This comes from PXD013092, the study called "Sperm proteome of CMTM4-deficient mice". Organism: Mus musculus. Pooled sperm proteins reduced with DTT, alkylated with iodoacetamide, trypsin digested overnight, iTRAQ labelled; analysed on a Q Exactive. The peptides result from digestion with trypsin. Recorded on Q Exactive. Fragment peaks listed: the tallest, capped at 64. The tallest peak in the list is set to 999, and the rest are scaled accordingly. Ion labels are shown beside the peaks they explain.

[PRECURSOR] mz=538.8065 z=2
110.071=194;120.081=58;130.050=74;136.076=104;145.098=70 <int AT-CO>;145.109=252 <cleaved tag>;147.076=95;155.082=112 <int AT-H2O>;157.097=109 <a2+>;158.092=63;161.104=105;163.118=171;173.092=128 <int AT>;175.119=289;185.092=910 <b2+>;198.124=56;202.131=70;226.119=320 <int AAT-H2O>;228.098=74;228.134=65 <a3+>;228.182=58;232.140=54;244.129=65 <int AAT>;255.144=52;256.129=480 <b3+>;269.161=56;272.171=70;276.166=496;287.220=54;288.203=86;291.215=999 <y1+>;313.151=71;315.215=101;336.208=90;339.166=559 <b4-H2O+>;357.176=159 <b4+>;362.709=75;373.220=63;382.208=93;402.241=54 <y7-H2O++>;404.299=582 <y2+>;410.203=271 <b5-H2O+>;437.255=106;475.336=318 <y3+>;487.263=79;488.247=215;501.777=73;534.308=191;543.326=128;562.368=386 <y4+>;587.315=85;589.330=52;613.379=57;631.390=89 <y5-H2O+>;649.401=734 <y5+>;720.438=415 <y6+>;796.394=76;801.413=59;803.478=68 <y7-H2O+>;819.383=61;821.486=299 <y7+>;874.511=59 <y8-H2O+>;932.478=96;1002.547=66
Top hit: [Acetyl]-AAATASSALK[iTRAQ4plex]
Posterior probability: 0.99
Modifications: acetylation on the N-terminus and an iTRAQ 4-plex tag on K10
Elemental formula: C43[13C]3H81N12[15N]O16
Theoretical neutral mass: 1075.5995 Da
Error: -1.0 ppm
Share of listed intensity explained: 65%
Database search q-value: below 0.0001